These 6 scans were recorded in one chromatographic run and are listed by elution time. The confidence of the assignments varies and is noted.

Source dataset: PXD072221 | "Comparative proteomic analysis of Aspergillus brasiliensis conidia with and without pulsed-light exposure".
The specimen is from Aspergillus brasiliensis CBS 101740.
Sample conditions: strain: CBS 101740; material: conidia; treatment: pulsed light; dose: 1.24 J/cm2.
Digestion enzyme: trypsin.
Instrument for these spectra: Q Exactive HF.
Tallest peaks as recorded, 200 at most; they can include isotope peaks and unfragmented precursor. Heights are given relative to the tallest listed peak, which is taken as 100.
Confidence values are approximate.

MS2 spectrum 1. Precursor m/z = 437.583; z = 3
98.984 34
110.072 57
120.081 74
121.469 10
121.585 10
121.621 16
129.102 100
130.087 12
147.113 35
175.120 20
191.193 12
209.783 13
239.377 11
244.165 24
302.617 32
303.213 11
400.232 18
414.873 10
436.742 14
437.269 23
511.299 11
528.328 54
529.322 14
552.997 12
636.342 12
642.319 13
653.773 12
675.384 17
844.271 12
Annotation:
y1-H2O: 129.102
b2-H2O++: 120.081
immonium H: 110.072
y4: 528.328
y1: 147.113
y5: 675.384
y1-NH3: 130.087
b5: 636.342
y2: 303.213
y4-NH3: 511.299
Sequences that fit:
1) KQEIHFPQRK, 0.90
Mods: none | Backbone bonds with an ion: 4 of 9 | From protein: 60S ribosomal protein L35 (ASPBRDRAFT_29073, A0A1L9UQG0) | Residues whose order the peaks leave open: K1-H5, P7-Q8

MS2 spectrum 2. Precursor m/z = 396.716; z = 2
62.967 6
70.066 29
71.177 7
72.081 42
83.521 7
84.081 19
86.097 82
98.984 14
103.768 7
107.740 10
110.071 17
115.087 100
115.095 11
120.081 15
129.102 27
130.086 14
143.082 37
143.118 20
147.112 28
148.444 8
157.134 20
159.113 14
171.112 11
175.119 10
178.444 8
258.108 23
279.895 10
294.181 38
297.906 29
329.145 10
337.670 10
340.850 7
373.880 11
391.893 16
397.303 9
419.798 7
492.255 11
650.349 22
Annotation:
a2: 115.087
immonium V: 72.081
y2: 294.181
b2: 143.082
y1: 147.112
y1-H2O: 129.102
internal-AGE: 258.108
y6: 650.349
internal-AV-CO: 143.118
immonium K-NH3: 84.081
immonium F: 120.081
y1-NH3: 130.086
internal-AV: 171.112
b4: 329.145
Sequences that fit:
1) AAGEAVFK, 0.70

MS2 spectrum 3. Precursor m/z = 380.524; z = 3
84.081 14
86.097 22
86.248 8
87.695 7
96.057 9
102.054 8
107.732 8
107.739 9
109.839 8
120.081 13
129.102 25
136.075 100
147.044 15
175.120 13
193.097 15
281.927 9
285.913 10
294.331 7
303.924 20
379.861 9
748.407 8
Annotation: nothing assigned
Sequences that fit: no peptide assigned

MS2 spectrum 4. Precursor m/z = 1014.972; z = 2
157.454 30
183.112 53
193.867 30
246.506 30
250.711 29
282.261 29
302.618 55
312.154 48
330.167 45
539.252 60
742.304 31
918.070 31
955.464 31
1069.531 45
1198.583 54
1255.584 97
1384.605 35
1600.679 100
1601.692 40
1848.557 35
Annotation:
y14: 1600.679
y11: 1255.584
y4: 539.252
y10: 1198.583
b2-H2O: 183.112
b3-H2O: 312.154
b3: 330.167
y9: 1069.531
y14 13C: 1601.692
y12: 1384.605
y8: 955.464
Sequences that fit:
1) VTEVSEEGENTTTISNYR, 0.90
Mods: none | Backbone bonds with an ion: 8 of 17 | From protein: Mannitol-1-phosphate 5-dehydrogenase (ASPBRDRAFT_117349, A0A1L9UX80) | Residues whose order the peaks leave open: V1-E3, S5-E6, T11-I14, S15-R18

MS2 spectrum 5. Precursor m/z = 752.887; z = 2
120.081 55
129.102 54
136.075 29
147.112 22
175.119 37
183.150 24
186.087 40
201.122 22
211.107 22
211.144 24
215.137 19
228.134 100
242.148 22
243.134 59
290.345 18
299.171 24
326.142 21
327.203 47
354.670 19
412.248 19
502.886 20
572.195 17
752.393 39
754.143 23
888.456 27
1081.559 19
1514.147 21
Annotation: nothing assigned
Sequences that fit: no reliable match

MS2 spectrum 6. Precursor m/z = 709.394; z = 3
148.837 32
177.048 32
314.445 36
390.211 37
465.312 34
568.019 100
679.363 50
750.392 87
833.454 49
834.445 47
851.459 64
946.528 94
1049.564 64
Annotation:
b9-H2O: 946.528
y7: 750.392
b8: 851.459
y6: 679.363
b16++: 833.454
y3: 390.211
Sequences that fit:
1) SLVHEIATILAVEAFAAGWK, 0.90
Mods: none | Backbone bonds with an ion: 5 of 19 | From protein: uracil phosphoribosyltransferase (ASPBRDRAFT_34656, A0A1L9U5H5) | Residues whose order the peaks leave open: S1-T8, I9-E13, F15-A16, G18-K20